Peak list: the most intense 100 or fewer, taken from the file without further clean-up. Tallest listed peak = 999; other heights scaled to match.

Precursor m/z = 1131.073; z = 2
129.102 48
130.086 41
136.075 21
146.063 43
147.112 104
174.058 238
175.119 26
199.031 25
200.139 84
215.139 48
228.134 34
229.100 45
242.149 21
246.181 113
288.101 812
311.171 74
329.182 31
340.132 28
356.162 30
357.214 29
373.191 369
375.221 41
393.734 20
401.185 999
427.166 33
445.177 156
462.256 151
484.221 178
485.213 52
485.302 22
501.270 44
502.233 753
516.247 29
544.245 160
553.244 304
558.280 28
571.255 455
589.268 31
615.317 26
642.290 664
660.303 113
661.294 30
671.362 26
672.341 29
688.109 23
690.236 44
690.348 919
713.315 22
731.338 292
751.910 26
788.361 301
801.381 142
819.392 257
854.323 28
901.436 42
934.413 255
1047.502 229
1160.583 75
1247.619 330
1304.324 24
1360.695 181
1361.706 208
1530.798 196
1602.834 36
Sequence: [Acetyl]-MNITSAAGIISLLDEPMSEVK (99%)
Mods: acetylation on the N-terminus
Molecular formula: C97H165N23O34S2
Theoretical neutral mass: 2260.1331 Da
Explained intensity: 91%
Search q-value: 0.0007
From protein: 26S proteasome non-ATPase regulatory subunit 1 (LOC118267453, A0A2H1W0Q6)
Residues: 1-21
Species: Spodoptera frugiperda
Neutral mass: 2260.131 Da
Order not shown by the fragments: P16-M17
Peak labels:
129.102: y_1-H2O
130.086: y_1-NH3
146.063: a_1
147.112: y_1
174.058: b_1
200.139: internal-NI-CO
215.139: internal-IT
228.134: internal-NI
229.100: internal-PM
242.149: internal-AGI
246.181: y_2
288.101: b_2
311.171: internal-NIT-H2O
329.182: internal-NIT
357.214: y_3-H2O
373.191: a_3
375.221: y_3
401.185: b_3
445.177: internal-EPMS
462.256: y_4
484.221: b_4-H2O
502.233: b_4
544.245: internal-PMSEV
571.255: b_5-H2O
589.268: b_5
642.290: b_6-H2O
660.303: b_6
672.341: y_6-H2O
690.348: y_6
731.338: b_7
788.361: b_8
801.381: y_7-H2O
819.392: y_7
901.436: b_9
934.413: y_8
1047.502: y_9
1160.583: y_10
1247.619: y_11
1360.695: y_12
1361.706: y_12 M+1
1530.798: y_14

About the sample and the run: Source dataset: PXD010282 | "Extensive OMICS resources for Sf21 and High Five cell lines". The study's record names Spodoptera frugiperda and Trichoplusia ni. Experimental condition: strain: Sf21; material: cells; extract: tryptic peptides, high pH reversed-phase prefractionated; method: MaxQuant Andromeda peak list, HCD FTMS. Protein digestion was performed with trypsin. The peak lists were processed by MaxQuant, which moves fragments of known charge to their 1+ m/z.